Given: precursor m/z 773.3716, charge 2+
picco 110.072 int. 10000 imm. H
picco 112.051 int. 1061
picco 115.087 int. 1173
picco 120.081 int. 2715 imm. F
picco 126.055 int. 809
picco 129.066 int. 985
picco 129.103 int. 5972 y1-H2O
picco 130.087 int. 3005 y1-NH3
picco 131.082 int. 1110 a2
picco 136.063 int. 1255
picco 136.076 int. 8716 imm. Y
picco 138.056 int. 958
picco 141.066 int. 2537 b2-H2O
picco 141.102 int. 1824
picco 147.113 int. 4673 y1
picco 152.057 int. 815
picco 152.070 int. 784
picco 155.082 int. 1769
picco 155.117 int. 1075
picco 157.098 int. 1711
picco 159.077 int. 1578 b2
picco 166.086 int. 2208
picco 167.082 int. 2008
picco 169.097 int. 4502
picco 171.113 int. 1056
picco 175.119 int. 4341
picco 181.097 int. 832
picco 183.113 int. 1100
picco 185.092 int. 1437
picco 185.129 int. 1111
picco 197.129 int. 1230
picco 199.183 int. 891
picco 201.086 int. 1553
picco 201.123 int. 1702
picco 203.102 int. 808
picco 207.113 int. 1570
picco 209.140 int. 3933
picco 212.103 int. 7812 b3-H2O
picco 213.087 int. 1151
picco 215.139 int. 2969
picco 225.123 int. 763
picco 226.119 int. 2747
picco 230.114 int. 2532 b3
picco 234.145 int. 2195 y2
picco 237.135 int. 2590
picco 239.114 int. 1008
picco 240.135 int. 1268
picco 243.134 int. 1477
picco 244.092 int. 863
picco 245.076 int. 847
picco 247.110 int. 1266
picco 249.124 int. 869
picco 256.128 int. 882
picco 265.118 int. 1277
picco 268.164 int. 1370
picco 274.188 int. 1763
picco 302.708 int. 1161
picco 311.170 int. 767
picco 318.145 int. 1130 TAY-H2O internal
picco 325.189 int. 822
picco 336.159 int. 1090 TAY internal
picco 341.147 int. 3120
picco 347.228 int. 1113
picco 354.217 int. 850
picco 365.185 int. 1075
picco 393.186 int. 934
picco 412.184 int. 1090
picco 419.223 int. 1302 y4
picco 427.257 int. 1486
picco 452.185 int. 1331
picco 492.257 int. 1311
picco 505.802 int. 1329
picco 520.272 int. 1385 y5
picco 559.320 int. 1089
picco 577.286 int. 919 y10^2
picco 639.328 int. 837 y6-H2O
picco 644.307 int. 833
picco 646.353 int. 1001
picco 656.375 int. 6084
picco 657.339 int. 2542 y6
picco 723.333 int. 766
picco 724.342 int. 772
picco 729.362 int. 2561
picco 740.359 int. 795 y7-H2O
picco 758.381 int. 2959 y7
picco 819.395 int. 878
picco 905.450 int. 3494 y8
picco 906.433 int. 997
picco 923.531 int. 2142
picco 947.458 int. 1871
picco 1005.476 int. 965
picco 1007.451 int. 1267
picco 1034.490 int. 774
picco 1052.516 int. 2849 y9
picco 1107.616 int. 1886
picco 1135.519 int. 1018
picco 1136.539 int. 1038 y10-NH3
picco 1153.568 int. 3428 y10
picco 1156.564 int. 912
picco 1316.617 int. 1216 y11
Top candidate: GTAYTFFTHTNASK (confidence 0.99)
Formula: C70H100N18O22; Calculated mass: 1544.7260 Da; Precursor error: +1.7 ppm; Intensity explained: 41%; Backbone bonds with an ion: 11 of 13; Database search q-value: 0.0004; Protein match: RNA helicase (ddx-17, Q9XUW5); Residues: 474-487; Species: Caenorhabditis elegans; Order taken from the database: G1-T2, N11-A12

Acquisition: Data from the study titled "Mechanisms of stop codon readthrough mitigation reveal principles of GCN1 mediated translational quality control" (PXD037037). The study covers Caenorhabditis elegans and Homo sapiens. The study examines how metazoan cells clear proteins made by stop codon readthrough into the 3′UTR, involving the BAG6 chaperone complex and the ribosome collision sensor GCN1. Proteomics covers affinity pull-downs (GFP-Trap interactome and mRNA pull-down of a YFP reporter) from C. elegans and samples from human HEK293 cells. The protein sample was treated with trypsin for digestion. Instrument: Q Exactive HF; fragmentation: HCD.